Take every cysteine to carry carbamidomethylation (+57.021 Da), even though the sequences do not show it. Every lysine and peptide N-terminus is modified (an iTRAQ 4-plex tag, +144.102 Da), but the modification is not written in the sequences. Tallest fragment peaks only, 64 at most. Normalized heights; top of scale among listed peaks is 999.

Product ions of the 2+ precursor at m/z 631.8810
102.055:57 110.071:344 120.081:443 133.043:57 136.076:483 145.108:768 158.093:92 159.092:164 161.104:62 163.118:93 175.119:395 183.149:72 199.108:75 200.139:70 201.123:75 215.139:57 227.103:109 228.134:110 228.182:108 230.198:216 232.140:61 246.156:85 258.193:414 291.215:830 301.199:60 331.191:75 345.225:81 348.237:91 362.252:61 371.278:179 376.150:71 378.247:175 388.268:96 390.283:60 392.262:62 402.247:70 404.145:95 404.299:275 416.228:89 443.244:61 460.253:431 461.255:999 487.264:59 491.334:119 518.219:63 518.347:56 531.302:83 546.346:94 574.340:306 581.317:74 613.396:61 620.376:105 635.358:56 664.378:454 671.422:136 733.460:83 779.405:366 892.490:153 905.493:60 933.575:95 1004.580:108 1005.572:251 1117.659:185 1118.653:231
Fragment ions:
175.12 y1
246.16 y2
664.38 y6
779.41 y7
892.49 y8
1005.57 y9
258.19 b1
371.28 b2
158.09 y1-NH3
230.20 a1
120.08 immonium F
145.11 whole tag
Best match: ILIN[+0.9840]GTIFAR, probability 99%
PTMs: deamidation on N4
Mass error: -3.3 ppm
Cleavages seen: 6 of 9
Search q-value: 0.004
Protein match: Probable cation-transporting ATPase 13A4 (Atp13a4, Q5XF90)
Protein's organism: Mus musculus
Neutral mass: 1261.747 Da
Residues whose order the peaks leave open: G5-F8

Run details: The sample derives from Mus musculus. Conditions of this sample: material: sperm; itraq mix: Cmtm4 knockout and wild type. Proteolysis was carried out with trypsin. MS/MS acquired on Q Exactive.